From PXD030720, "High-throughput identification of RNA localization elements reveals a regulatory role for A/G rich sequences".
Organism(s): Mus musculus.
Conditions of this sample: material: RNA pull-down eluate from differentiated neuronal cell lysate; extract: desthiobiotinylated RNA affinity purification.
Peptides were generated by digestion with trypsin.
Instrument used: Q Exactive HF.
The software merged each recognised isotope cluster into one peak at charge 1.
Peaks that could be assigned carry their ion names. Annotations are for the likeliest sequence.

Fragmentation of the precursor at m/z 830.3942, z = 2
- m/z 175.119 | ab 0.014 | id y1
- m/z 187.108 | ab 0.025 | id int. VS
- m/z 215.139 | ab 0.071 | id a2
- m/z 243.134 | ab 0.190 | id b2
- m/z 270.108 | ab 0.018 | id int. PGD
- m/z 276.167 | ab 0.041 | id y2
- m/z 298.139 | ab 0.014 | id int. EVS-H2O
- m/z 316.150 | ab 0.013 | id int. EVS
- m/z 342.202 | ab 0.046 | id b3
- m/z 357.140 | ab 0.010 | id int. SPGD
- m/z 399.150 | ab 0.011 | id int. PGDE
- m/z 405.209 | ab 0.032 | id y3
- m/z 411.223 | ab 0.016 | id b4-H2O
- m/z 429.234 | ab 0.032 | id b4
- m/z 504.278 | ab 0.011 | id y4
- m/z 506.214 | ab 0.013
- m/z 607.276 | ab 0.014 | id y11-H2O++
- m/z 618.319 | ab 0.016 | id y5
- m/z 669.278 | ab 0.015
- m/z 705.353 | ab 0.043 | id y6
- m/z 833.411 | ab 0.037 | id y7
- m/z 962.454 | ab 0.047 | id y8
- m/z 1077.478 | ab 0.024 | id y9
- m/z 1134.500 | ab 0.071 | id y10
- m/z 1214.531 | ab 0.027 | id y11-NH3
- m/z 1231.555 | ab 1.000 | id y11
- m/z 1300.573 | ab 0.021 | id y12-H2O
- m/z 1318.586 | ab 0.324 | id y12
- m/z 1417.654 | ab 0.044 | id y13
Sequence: LEVSPGDEQSNVETR, 99%
Precursor error: -0.5 ppm
Bond coverage: 13 of 14
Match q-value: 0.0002
Protein: Guanine nucleotide-binding protein-like 3 (Gnl3, Q8CI11)
Species: Mus musculus
Precursor neutral mass: 1658.774 Da
Stretches of unproven order: L1-E2